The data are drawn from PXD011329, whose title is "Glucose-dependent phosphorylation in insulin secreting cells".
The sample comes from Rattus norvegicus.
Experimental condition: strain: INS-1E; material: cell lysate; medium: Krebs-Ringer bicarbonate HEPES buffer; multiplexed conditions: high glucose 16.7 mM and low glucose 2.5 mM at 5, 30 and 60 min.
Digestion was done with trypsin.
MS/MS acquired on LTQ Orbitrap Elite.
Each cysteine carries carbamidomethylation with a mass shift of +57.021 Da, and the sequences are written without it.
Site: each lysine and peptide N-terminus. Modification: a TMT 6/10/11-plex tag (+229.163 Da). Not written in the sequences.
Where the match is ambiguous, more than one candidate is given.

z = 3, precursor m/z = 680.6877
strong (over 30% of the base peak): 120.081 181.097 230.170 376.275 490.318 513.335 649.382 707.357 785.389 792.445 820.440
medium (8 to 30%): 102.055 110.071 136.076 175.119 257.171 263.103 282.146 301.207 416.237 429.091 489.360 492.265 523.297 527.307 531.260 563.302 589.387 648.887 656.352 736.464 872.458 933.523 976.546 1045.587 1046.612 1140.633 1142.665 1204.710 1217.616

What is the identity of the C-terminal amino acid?
The residue is lysine (K).

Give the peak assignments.
230.170 = intact tag | 376.275 = y1 | 120.081 = immonium F | 513.335 = y2 | 785.389 = b5 | 301.207 = b1 | 110.071 = immonium H | 257.171 = y2++ | 136.076 = immonium Y | 656.352 = b4 | 527.307 = b3 | 102.055 = immonium E

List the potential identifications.
APEEEVAFDFYHK, firm

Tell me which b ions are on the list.
b1, b3, b4 and b5.

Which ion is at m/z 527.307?
m/z 527.307 represents b3, namely the first 3 residues (APE), charge 1+.

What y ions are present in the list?
y1 and y2.

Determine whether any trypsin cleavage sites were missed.
None present.